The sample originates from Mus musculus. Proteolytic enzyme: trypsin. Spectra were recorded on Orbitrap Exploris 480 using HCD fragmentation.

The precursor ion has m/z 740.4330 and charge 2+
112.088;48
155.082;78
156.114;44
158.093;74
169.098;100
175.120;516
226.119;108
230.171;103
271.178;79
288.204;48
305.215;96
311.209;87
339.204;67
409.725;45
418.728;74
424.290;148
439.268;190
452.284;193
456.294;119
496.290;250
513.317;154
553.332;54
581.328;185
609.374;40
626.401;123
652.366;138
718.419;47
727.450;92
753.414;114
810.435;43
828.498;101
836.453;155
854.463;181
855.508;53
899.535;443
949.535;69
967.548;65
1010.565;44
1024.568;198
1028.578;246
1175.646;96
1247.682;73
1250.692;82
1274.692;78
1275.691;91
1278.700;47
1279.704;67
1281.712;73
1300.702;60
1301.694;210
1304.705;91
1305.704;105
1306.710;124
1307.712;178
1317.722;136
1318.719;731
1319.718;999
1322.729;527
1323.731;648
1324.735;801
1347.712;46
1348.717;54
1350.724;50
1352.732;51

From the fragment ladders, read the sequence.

The neutral mass of the precursor (m/z 740.4330, 2+) is 1478.851 Da.

y ions, from the C-terminus, starting at water plus a proton (19.018):
y1 175.120: +156.102 = R
y2 288.204: +113.084 = L/I
y4 456.294: +168.090 = a gap, perhaps A + P
y5 513.317: +57.023 = G
y6 626.401: +113.084 = L/I
y7 727.450: +101.049 = T
y8 828.498: +101.048 = T
y9 899.535: +71.037 = A
y10 1028.578: +129.043 = E
Subtracting the last y ion from MH+: 451.28 = F with the terminal +304.21

b series read N-terminus first; origin at a proton (1.007):
b1 452.284: +451.277 = F with the terminal +304.21
b2 581.328: +129.044 = E
b3 652.366: +71.038 = A
b4 753.414: +101.048 = T
b5 854.463: +101.049 = T
b6 967.548: +113.085 = L/I
b7 1024.568: +57.020 = G

Together the steps give [TMTpro]-FEATTLG[168.090]LR, with each open stretch written as its mass. L is written for L/I.

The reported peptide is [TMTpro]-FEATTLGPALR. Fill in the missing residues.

Gap 168.090 -> PA (168.090)
Total: 1478.842 Da calculated, 1478.851 Da from the precursor.

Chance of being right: 99%
Ions assigned:
112.088	imm(R-17)
158.093	y1-17
175.120	y1
226.119	int(GPA)
271.178	y2-17
288.204	y2
305.215	cleaved tag
339.204	int(LGPA)
424.290	a1
439.268	y4-17
452.284	b1
456.294	y4
496.290	y5-17
513.317	y5
553.332	a2
581.328	b2
609.374	y6-17
626.401	y6
652.366	b3
727.450	y7
753.414	b4
828.498	y8
836.453	b5-18
854.463	b5
899.535	y9
949.535	b6-18
967.548	b6
1010.565	y10-18
1024.568	b7
1028.578	y10